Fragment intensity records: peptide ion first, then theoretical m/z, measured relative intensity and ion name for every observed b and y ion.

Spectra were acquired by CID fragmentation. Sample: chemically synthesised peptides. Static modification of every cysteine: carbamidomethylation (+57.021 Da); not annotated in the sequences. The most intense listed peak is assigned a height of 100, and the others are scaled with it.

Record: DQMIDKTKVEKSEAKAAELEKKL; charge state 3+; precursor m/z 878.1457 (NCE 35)
1123.073 100 b20^2
1187.120 96 b21^2
1188.593 53 b10
1073.110 39 y19^2
1015.596 39 y18^2
1129.652 37 y20^2
1002.009 35 b18^2
1058.551 31 b19^2
901.535 27 y8
901.969 27 b16^2
1195.172 26 y21^2
866.451 23 b15^2
951.549 22 y17^2
802.403 22 b14^2
722.922 14 y13^2
388.292 14 y3
1059.550 14 b9
1100.667 13 y10
658.848 13 b11^2
658.875 13 y12^2
1316.688 13 b11
1316.742 13 y12
375.133 12 b3
937.488 12 b17^2
830.498 12 y7
630.419 10 y5
766.885 10 b13^2
1029.630 9 y9
836.978 8 y15^2
832.387 7 b7
787.443 6 y14^2
759.461 6 y6
260.197 6 y2
603.244 5 b5
488.217 5 b4
1229.710 4 y11
550.837 4 y10^2
960.482 4 b8
901.025 3 y16^2
702.364 3 b12^2
731.339 3 b6
517.334 3 y4
615.359 2 y11^2
594.800 2 b10^2
515.319 2 y9^2
1444.837 2 y13
1532.762 2 b13
530.279 1 b9^2
1603.800 1 b14
1672.948 1 y15
1731.895 1 b15
1403.720 1 b12
380.234 1 y6^2
1573.880 1 y14
244.093 1 b2
259.171 1 y4^2
1251.168 1 b22^2
1873.969 1 b17
451.271 1 y8^2
1802.932 1 b16
366.173 1 b6^2

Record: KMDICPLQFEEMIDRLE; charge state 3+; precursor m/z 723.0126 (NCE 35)
953.947 100 b15^2
954.448 100 y15^2
1010.489 82 b16^2
818.383 15 b13^2
532.273 14 y4
761.841 14 b12^2
645.357 12 y5
696.320 11 b11^2
648.284 8 b5
776.397 7 y6
631.799 7 b10^2
261.145 6 y2
905.440 5 y7
875.896 5 b14^2
417.246 5 y3
760.377 5 y12^2
488.254 4 b4
986.480 4 b8
591.279 3 y9^2
493.744 3 b8^2
840.392 2 y13^2
858.421 2 b7
567.278 2 b9^2
1181.551 2 y9
655.308 2 y10^2
1034.482 1 y8
1133.548 1 b9
1019.968 1 y16^2
373.172 1 b6^2
453.223 1 y7^2
429.714 1 b7^2
745.337 1 b6
1262.591 1 b10
517.745 1 y8^2
388.702 1 y6^2
1391.633 1 b11
375.170 1 b3
1309.609 1 y10
323.182 1 y5^2
324.646 1 b5^2
260.143 1 b2
1522.674 1 b12
1750.785 1 b14

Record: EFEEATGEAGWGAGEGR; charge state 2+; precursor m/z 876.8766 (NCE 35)
789.364 100 y8
546.263 99 y6
860.401 84 y9
1046.465 74 y11
1147.513 54 y12
1207.490 43 b11
964.389 34 b9
418.204 33 y4
732.342 32 y7
1218.550 25 y13
1335.549 24 b13
989.444 22 y10
707.288 19 b6
1021.411 16 b10
489.242 15 y5
893.352 15 b8
606.241 14 b5
1264.512 13 b12
1347.592 13 y14
738.821 12 y15^2
1521.613 10 b15
812.355 10 y16^2
1392.570 7 b14
764.310 7 b7
406.161 6 b3
535.203 5 b4
674.300 5 y14^2
361.183 4 y3
1578.634 3 b16
574.260 3 y12^2
523.736 2 y11^2
277.118 2 b2
1476.635 2 y15
395.186 1 y8^2
495.225 1 y10^2
1623.703 1 y16